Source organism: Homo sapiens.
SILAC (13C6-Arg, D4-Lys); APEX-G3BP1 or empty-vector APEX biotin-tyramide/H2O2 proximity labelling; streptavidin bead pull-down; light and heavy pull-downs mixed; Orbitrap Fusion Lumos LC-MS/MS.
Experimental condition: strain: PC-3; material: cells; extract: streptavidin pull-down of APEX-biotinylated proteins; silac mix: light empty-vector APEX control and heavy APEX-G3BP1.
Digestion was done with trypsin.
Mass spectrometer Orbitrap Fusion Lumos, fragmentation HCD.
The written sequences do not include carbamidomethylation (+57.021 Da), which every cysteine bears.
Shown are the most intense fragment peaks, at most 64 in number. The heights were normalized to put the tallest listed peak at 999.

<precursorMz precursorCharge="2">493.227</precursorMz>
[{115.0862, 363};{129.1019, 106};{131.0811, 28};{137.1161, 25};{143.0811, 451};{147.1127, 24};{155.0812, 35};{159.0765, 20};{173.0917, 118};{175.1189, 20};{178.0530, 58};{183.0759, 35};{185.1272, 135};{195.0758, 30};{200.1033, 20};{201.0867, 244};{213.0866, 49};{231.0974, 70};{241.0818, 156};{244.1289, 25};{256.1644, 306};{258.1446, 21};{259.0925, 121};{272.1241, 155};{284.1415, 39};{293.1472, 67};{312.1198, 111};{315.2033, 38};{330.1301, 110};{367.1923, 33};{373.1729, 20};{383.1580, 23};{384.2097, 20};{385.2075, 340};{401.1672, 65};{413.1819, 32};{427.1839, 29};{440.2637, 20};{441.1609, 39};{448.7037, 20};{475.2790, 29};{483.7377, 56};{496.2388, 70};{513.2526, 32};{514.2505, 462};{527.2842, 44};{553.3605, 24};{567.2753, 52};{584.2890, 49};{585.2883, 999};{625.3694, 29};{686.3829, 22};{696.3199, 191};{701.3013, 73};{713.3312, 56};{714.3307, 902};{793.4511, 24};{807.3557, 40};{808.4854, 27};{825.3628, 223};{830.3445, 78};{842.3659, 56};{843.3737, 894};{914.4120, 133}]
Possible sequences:
  AAEEAEEAR[+10.0083], 99%
Modified residues: a heavy SILAC label on R9; Chemical formula: C32[13C]6H62N8[15N]4O18; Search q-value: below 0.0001; From protein: Plectin (PLEC, Q15149); Taxon: Homo sapiens; Order taken from the database: none
Assignments: [(115.0862, "a2"), (143.0811, "b2"), (173.0917, "internal AE-CO"), (183.0759, "internal AE-H2O"), (185.1272, "y1"), (201.0867, "internal AE"), (231.0974, "internal EE-CO"), (241.0818, "internal EE-H2O"), (244.1289, "a3"), (256.1644, "y2"), (259.0925, "internal EE"), (272.1241, "b3"), (284.1415, "y5-H2O++"), (293.1472, "y5++"), (312.1198, "internal AEE-H2O"), (330.1301, "internal AEE"), (373.1729, "a4"), (383.1580, "b4-H2O"), (385.2075, "y3"), (401.1672, "b4"), (413.1819, "y7-H2O++"), (448.7037, "y8-H2O++"), (496.2388, "y4-H2O"), (514.2505, "y4"), (567.2753, "y5-H2O"), (585.2883, "y5"), (696.3199, "y6-H2O"), (714.3307, "y6"), (825.3628, "y7-H2O"), (843.3737, "y7"), (914.4120, "y8")]